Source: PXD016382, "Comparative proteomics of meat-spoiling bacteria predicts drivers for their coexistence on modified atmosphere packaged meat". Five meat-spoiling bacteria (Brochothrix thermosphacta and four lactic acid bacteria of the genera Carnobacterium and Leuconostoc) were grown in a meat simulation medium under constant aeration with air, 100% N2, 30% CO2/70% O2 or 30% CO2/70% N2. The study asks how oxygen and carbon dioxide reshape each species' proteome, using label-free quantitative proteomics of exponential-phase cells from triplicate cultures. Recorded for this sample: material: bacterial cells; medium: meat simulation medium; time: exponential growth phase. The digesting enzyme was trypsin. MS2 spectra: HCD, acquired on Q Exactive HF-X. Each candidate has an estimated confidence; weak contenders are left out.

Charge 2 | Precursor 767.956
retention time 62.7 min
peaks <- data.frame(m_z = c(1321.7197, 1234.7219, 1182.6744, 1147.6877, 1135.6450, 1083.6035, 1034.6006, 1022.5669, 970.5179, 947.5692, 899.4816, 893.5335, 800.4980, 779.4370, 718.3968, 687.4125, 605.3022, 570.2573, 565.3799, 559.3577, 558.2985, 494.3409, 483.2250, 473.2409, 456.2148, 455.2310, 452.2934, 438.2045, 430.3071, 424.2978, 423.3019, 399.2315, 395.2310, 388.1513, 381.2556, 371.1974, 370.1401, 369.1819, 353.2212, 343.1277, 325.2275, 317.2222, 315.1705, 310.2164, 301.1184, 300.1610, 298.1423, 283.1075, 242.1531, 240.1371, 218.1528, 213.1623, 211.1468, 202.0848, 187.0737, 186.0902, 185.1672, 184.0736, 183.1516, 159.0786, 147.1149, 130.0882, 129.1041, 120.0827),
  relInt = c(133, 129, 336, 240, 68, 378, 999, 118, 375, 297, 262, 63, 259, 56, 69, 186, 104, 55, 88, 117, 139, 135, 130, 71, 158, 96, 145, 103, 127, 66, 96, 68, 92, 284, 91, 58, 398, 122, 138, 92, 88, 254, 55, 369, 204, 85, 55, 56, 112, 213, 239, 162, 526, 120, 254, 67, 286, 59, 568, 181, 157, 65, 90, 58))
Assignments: 120.0827: immonium F, 129.1041: y1-H2O, 130.0882: y1-NH3, 147.1149: y1, 240.1371: b3, 310.2164: int. PIV, 325.2275: a4, 353.2212: b4, 381.2556: int. APIV, 395.2310: y3, 423.3019: int. PIVL, 424.2978: a5, 452.2934: b5, 494.3409: int. PIVLA, 558.2985: y4, 565.3799: b6, 899.4816: y7, 970.5179: y8, 1083.6035: y9, 1182.6744: y10
Best candidate: AAPIVLAMPIYTFK
Est. probability: 90%
Monoisotopic mass: 1533.8629 Da
Intensity explained: 30%
Cleavages seen: 8 of 13
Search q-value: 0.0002
From protein: Peptidase (CNY62_04240, A0A1D2LLK9)
Position in protein: 156-169
Protein's organism: Brochothrix thermosphacta
Observed mass: 1533.897 Da
Residues the ladder does not order: A1-P3, M8-I10, T12-F13